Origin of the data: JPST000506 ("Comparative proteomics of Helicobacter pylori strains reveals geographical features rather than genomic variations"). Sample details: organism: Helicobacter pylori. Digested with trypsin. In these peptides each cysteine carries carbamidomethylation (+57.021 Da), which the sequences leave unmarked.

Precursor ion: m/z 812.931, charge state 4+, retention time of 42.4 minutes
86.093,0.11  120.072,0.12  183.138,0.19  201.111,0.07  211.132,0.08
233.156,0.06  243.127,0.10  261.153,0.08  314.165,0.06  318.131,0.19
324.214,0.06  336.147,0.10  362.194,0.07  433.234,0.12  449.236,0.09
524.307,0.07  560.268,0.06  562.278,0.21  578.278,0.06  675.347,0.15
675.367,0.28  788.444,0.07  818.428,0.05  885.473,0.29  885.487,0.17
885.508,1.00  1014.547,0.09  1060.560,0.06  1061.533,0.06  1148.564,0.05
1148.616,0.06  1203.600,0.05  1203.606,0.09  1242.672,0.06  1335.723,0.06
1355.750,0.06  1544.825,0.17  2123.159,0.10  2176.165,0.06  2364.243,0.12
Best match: STFLEPISVHFHIGSQLLDLEPIIEASQK
Certainty: high, 90%
Modified residues: none | Theoretical neutral mass: 3247.7129 Da | Explained intensity: 53% | Bond coverage: 12 of 28 | Protein match: Diaminopimelate decarboxylase (lysA, A0AB36S2I8) | Position in protein: 174-202 | Order not shown by the fragments: S1-L4, I7-L17, A26-K29
Explained peaks:
* 433.234 = y4
* 562.278 = y5
* 675.367 = y6
* 788.444 = y7
* 885.508 = y8
* 1014.547 = y9
* 1242.672 = y11
* 1355.750 = y12
* 449.236 = b4
* 578.278 = b5
* 675.347 = b6
* 1061.533 = b19++
* 2364.243 = b21
* 1060.560 = y19-H2O++
* 560.268 = b5-H2O
* 1335.723 = b24-NH3++
* 524.307 = internal PIIEA